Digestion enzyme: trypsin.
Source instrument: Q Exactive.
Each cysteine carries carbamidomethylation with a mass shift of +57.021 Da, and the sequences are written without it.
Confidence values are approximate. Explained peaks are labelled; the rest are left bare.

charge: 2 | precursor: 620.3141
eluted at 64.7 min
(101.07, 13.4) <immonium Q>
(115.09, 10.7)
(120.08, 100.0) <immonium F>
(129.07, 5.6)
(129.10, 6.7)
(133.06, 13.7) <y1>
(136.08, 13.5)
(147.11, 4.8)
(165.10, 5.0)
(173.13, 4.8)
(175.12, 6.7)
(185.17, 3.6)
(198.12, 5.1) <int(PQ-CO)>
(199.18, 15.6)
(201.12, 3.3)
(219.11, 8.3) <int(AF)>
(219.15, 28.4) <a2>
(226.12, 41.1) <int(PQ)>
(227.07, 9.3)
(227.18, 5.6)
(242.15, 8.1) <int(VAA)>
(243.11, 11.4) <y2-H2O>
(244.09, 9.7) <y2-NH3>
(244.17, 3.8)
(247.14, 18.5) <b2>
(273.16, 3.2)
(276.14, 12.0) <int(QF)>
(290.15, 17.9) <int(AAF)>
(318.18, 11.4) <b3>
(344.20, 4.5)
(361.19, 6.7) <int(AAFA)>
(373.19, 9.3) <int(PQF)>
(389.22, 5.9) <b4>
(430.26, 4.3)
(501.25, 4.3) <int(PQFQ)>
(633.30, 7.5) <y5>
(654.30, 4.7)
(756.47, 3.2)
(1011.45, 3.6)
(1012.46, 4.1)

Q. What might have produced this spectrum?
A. FVAAFAPQFQN
Confidence: almost certain

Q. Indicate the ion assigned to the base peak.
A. m/z 120.08 is identified as immonium F, representing the immonium ion of phenylalanine.

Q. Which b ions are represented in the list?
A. b2, b3 and b4.